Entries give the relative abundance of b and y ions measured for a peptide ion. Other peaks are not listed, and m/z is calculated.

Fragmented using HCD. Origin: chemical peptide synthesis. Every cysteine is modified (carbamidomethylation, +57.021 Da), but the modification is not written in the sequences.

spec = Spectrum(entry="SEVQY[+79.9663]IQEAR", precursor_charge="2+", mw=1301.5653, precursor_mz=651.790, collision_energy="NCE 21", peaks=[
    (175.12,4,"y1+"),
    (217.08,24,"b2+"),
    (246.16,7,"y2+"),
    (316.15,18,"b3+"),
    (375.20,11,"y3+"),
    (444.21,9,"b4+"),
    (494.22,30,"y7++"),
    (503.26,14,"y4+"),
    (543.75,100,"y8++"),
    (608.27,2,"y9++"),
    (616.34,17,"y5+"),
    (687.24,13,"b5+"),
    (800.32,8,"b6+"),
    (859.37,32,"y6+"),
    (928.38,5,"b7+"),
    (987.43,29,"y7+"),
    (1057.42,4,"b8+"),
    (1086.50,11,"y8+"),
    (1128.46,2,"b9+")
])

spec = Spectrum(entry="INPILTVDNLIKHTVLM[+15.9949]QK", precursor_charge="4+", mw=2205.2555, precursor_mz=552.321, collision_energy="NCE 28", peaks=[
    (228.13,31,"b2+"),
    (325.19,3,"b3+"),
    (422.21,2,"y3+"),
    (436.74,4,"y7++"),
    (438.27,3,"b4+"),
    (447.60,2,"y11+++"),
    (491.29,10,"b13+++"),
    (500.78,4,"y8++"),
    (535.29,5,"y4+"),
    (552.64,7,"y14+++"),
    (557.33,5,"y9++"),
    (590.34,17,"y15+++"),
    (613.87,4,"y10++"),
    (628.03,5,"y16+++"),
    (634.36,2,"y5+"),
    (660.38,100,"y17+++"),
    (670.89,7,"y11++"),
    (698.40,6,"y18+++"),
    (728.40,11,"y12++"),
    (735.41,4,"y6+"),
    (777.94,12,"y13++"),
    (828.46,25,"y14++"),
    (866.50,3,"b8+"),
    (872.47,5,"y7+"),
    (885.00,51,"y15++"),
    (941.55,7,"y16++"),
    (1000.56,2,"y8+")
])

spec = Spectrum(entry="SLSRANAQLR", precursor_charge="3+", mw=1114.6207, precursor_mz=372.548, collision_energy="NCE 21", peaks=[
    (175.12,1,"y1+"),
    (201.12,6,"b2+"),
    (288.20,2,"y2+"),
    (416.26,2,"y3+"),
    (458.26,100,"y8++"),
    (487.30,2,"y4+"),
    (514.80,8,"y9++"),
    (515.29,5,"b5+")
])

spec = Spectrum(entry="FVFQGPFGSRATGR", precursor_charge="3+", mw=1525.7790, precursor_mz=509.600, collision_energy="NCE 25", peaks=[
    (247.14,15,"b2+"),
    (394.21,2,"b3+"),
    (474.75,5,"y9++"),
    (503.26,40,"y10++"),
    (567.29,24,"y11++"),
    (640.83,100,"y12++"),
    (647.36,2,"y6+"),
    (690.36,6,"y13++")
])

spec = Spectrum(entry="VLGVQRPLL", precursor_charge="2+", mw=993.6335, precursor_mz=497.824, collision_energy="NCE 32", peaks=[
    (132.10,2,"y1+"),
    (213.16,13,"b2+"),
    (270.18,8,"b3+"),
    (342.24,3,"y3+"),
    (448.29,2,"y8++"),
    (498.34,7,"y4+"),
    (626.40,21,"y5+"),
    (653.41,1,"b6+"),
    (725.47,6,"y6+"),
    (782.49,100,"y7+"),
    (895.57,12,"y8+")
])

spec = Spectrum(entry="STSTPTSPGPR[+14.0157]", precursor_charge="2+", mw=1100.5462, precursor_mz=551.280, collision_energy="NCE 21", peaks=[
    (189.09,18,"b2+"),
    (276.12,2,"b3+"),
    (363.20,32,"y7++"),
    (377.17,20,"b4+"),
    (413.72,10,"y8++"),
    (440.26,14,"y4+"),
    (457.24,12,"y9++"),
    (507.76,2,"y10++"),
    (527.29,5,"y5+"),
    (575.27,1,"b6+"),
    (628.34,4,"y6+"),
    (662.30,3,"b7+"),
    (725.39,100,"y7+"),
    (826.44,7,"y8+"),
    (913.47,16,"y9+")
])

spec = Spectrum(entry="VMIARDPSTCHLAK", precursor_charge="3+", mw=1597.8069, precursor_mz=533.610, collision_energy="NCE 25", peaks=[
    (147.11,1,"y1+"),
    (218.15,1,"y2+"),
    (231.12,13,"b2+"),
    (457.23,15,"y8++"),
    (592.80,2,"y10++"),
    (628.32,21,"y5+"),
    (684.86,100,"y12++"),
    (686.37,10,"b6+"),
    (691.34,14,"b12++"),
    (729.37,2,"y6+"),
    (750.38,32,"y13++"),
    (913.46,2,"y8+")
])

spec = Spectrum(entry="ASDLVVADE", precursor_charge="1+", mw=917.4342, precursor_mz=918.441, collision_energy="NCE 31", peaks=[
    (148.06,4,"y1+"),
    (159.08,4,"b2+"),
    (263.09,20,"y2+"),
    (274.10,69,"b3+"),
    (334.12,9,"y3+"),
    (387.19,100,"b4+"),
    (433.19,9,"y4+"),
    (486.26,89,"b5+"),
    (585.32,18,"b6+"),
    (656.36,4,"b7+")
])

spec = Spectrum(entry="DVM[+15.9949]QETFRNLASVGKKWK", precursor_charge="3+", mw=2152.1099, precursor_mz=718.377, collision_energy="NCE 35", peaks=[
    (147.11,82,"y1+"),
    (215.10,92,"b2+"),
    (323.71,6,"y5++"),
    (333.19,86,"y2+"),
    (362.14,57,"b3+"),
    (416.76,8,"y7++"),
    (461.29,45,"y3+"),
    (490.20,6,"b4+"),
    (512.23,6,"b8++"),
    (569.25,20,"b9++"),
    (619.24,10,"b5+"),
    (625.80,8,"b10++"),
    (643.89,14,"y11++"),
    (646.40,45,"y5+"),
    (717.42,18,"y12++"),
    (745.47,14,"y6+"),
    (767.95,55,"y13++"),
    (832.47,100,"y14++"),
    (896.50,61,"y15++"),
    (903.54,29,"y8+"),
    (970.01,31,"y16++"),
    (1137.50,12,"b9+")
])

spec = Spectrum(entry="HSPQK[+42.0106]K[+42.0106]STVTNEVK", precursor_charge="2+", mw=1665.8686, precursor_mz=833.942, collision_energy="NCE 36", peaks=[
    (147.11,28,"y1+"),
    (225.10,100,"b2+"),
    (246.18,27,"y2+"),
    (375.22,7,"y3+"),
    (439.23,1,"b7++"),
    (450.21,5,"b4+"),
    (489.27,14,"y4+"),
    (539.29,2,"b9++"),
    (589.81,2,"b10++"),
    (590.31,30,"y5+"),
    (620.32,13,"b5+"),
    (689.38,10,"y6+"),
    (711.35,5,"b12++"),
    (721.90,19,"y12++"),
    (790.42,30,"b6+"),
    (877.46,36,"y8+"),
    (978.50,8,"b8+"),
    (1047.57,18,"y9+"),
    (1077.57,8,"b9+"),
    (1178.62,4,"b10+"),
    (1217.67,13,"y10+"),
    (1292.66,5,"b11+"),
    (1345.73,2,"y11+"),
    (1421.70,5,"b12+"),
    (1442.78,23,"y12+"),
    (1529.82,2,"y13+")
])

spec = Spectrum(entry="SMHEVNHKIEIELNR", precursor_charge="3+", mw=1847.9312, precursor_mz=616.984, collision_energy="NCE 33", peaks=[
    (175.12,14,"y1+"),
    (219.08,4,"b2+"),
    (289.16,3,"y2+"),
    (356.14,22,"b3+"),
    (402.25,12,"y3+"),
    (418.18,3,"b7++"),
    (482.23,31,"b8++"),
    (485.18,15,"b4+"),
    (507.80,13,"y8++"),
    (531.29,21,"y4+"),
    (538.77,14,"b9++"),
    (576.33,11,"y9++"),
    (584.25,8,"b5+"),
    (603.29,5,"b10++"),
    (633.35,4,"y10++"),
    (644.37,34,"y5+"),
    (682.89,12,"y11++"),
    (698.29,8,"b6+"),
    (747.41,28,"y12++"),
    (773.42,75,"y6+"),
    (815.94,33,"y13++"),
    (835.35,7,"b7+"),
    (886.50,100,"y7+"),
    (1014.59,15,"y8+"),
    (1151.65,2,"y9+"),
    (1265.70,3,"y10+")
])

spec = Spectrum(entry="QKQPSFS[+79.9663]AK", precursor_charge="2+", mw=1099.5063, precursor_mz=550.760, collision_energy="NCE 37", peaks=[
    (147.11,77,"y1+"),
    (218.15,33,"y2+"),
    (257.16,48,"b2+"),
    (285.16,33,"b5++"),
    (385.22,100,"b3+"),
    (716.30,71,"y6+")
])

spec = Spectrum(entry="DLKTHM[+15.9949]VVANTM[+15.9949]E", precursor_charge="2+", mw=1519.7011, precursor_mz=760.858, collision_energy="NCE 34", peaks=[
    (148.06,38,"y1+"),
    (229.12,15,"b2+"),
    (295.10,100,"y2+"),
    (371.68,17,"b6++"),
    (396.14,55,"y3+"),
    (421.22,26,"b7++"),
    (458.26,16,"b4+"),
    (470.75,12,"b8++"),
    (506.27,15,"b9++"),
    (510.19,10,"y4+"),
    (563.29,15,"b10++"),
    (581.22,6,"y5+"),
    (595.32,21,"b5+"),
    (613.81,14,"b11++"),
    (687.33,15,"b12++"),
    (703.34,10,"y12++"),
    (742.36,33,"b6+"),
    (841.42,30,"b7+"),
    (940.49,34,"b8+"),
    (1011.53,21,"b9+"),
    (1125.57,17,"b10+")
])